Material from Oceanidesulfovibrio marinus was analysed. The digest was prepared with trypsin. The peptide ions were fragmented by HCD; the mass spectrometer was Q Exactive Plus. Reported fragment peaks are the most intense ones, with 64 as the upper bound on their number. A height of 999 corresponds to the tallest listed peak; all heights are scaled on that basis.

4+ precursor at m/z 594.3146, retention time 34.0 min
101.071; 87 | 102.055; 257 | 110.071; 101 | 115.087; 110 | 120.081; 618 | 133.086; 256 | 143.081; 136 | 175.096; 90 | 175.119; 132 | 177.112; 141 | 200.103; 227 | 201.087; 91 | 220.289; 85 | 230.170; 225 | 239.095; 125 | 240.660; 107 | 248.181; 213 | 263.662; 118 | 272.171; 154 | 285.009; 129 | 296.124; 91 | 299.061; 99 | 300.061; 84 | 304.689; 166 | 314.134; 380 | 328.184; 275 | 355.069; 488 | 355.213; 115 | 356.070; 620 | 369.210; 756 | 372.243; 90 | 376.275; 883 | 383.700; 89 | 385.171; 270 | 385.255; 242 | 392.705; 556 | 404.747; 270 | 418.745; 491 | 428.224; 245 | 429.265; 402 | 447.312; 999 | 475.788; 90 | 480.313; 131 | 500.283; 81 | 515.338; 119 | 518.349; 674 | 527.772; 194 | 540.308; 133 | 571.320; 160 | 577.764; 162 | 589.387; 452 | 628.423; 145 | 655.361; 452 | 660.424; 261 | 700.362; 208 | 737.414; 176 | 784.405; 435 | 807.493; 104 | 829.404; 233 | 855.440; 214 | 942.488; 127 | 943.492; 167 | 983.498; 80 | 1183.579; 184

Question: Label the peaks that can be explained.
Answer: y1 = 376.275; y2 = 447.312; y3 = 518.349; y4 = 589.387; y5 = 660.424; y6 = 807.493; b2 = 372.243; b3 = 429.265; b5 = 655.361; b6 = 784.405; b7 = 855.440; b8 = 983.498; b10 = 1183.579; int PTD-H2O = 296.124; int PTD = 314.134; int PTDA = 385.171; Imm-Q = 101.071; Imm-E = 102.055; Imm-F = 120.081; cleaved tag = 230.170

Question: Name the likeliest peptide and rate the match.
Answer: [+229.1629]-AAGPEEAQAEPTDAFAAAAK[+229.1629]
Match confidence: very strong, 99%

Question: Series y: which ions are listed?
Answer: y1, y2, y3, y4, y5 and y6.

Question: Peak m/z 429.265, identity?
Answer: What appears at m/z 429.265 is b3, namely the first 3 residues (AAG), charge 1+.

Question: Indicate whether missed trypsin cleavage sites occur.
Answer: There are none.